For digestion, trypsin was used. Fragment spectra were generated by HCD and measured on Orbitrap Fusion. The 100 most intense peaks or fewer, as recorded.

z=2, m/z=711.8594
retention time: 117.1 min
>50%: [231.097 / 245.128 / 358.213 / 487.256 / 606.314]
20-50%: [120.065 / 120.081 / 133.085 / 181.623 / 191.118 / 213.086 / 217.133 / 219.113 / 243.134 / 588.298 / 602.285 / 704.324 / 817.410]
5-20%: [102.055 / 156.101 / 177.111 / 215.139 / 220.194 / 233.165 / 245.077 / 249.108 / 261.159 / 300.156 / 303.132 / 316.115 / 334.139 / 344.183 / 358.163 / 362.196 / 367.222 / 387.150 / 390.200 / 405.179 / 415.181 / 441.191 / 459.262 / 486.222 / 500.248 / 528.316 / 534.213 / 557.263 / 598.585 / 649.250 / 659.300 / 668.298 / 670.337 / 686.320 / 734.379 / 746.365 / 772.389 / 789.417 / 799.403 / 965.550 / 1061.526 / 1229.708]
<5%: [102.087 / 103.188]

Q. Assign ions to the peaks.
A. 231.10 (y2-H2O); 358.21 (int(IPF)); 487.26 (int(PFLE)); 606.31 (y5); 191.12 (a2); 120.08 (imm F); 219.11 (b2); 817.41 (b8); 120.07 (y1); 704.32 (b7); 588.30 (y5-H2O); 344.18 (y3-H2O); 405.18 (b4); 316.12 (int(ADE)); 102.06 (y1-H2O); 334.14 (int(FAD)); 249.11 (y2); 362.20 (y3); 358.16 (int(DEL)); 1061.53 (b10); 415.18 (int(DELG)); 799.40 (b8-H2O); 789.42 (a8); 686.32 (b7-H2O); 390.20 (int(FLE)); 534.21 (b5); 300.16 (int(ELG))

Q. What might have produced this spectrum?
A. AFADELGIPFLET
P(correct): 99%
Close rivals: none